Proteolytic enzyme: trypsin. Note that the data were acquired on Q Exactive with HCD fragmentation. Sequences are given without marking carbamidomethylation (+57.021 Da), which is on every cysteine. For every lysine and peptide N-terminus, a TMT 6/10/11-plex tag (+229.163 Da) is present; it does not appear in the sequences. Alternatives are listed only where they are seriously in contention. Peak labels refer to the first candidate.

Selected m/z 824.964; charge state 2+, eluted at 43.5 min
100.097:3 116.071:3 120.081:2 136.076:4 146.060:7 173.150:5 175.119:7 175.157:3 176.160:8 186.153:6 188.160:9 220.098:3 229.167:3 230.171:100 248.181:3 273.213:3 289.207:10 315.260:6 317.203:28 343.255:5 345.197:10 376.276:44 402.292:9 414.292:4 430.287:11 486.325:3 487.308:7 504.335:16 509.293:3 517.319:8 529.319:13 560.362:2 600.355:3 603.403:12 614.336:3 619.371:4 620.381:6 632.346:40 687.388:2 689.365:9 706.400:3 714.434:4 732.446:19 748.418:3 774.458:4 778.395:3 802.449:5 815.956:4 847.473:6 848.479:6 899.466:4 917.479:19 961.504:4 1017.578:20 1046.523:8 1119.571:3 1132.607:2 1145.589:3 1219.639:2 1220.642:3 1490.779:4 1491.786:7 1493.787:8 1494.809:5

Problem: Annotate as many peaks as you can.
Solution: y1 +K at 376.276; y2 +Q at 504.335; y3 +V at 603.403; y4 +E at 732.446; y5 +D at 847.473; y7 +GL at 1017.578; y7++ at 509.293; y8 +D at 1132.607; y9 +S at 1219.639; b1 +S at 317.203; b2 +L at 430.287; b3 +S at 517.319; b4 +D at 632.346; b5 +G at 689.365; b6 +L at 802.449; b7 +D at 917.479; b8 +E at 1046.523; b9 +V at 1145.589; y2-H2O at 486.325; y2-NH3 at 487.308; y4-H2O at 714.434; b4-H2O at 614.336; b7-H2O at 899.466; a1 at 289.207; a2 at 402.292; a6 at 774.458; precursor-H2O++ at 815.956; whole tag at 230.171; y5 isotope at 848.479

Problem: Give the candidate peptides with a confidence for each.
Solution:
  SLSDGLDEVQK, 99%

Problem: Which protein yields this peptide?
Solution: Metaxin-2 (Mtx2, O88441), residues 98 to 108.

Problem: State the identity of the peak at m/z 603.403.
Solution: The ion y3 gives the peak at m/z 603.403; it corresponds to the last 3 residues (VQK), charge 1+.